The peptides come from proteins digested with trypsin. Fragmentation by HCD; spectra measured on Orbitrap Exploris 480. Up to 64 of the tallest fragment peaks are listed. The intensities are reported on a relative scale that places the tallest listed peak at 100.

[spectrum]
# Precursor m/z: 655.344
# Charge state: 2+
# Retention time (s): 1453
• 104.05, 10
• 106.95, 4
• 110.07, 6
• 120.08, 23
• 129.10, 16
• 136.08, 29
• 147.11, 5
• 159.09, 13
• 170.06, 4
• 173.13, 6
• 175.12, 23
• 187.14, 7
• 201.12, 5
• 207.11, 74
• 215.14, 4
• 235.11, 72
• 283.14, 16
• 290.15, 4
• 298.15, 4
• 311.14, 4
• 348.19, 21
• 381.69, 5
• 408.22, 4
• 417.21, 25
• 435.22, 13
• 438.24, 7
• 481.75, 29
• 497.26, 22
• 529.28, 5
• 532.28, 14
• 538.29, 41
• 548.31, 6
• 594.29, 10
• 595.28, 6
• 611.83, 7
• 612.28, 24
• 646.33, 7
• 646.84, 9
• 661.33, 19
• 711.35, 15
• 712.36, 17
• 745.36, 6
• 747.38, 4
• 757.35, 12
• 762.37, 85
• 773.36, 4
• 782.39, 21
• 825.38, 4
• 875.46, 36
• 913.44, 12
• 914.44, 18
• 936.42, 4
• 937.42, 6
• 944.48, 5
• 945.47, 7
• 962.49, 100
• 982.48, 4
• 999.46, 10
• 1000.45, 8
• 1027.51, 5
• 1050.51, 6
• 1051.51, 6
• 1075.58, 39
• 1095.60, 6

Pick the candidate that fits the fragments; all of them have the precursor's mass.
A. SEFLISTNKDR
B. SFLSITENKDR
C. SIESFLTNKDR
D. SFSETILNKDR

B, SFLSITENKDR. Compare the matched b and y ions: 4 for A, 17 for B, 5 for C and 7 for D.

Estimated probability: 99%
Marked peaks: 962.49 (y8) | 762.37 (y6) | 207.11 (a2) | 235.11 (b2) | 538.29 (y9^2) | 1075.58 (y9) | 875.46 (y7) | 481.75 (y8^2) | 417.21 (b4-18) | 120.08 (immonium F) | 175.12 (y1) | 348.19 (b3) | 661.33 (y5) | 532.28 (y4) | 435.22 (b4) | 646.84 (parent-18^2+i) | 187.14 (int IT-28) | 438.24 (y7^2) | 611.83 (y10^2) | 945.47 (y8-17) | 646.33 (parent-18^2) | 548.31 (b5) | 173.13 (int LS-28) | 529.28 (y9-18^2) | 201.12 (int LS) | 944.48 (y8-18) | 381.69 (y6^2) | 215.14 (int IT) | 290.15 (y2)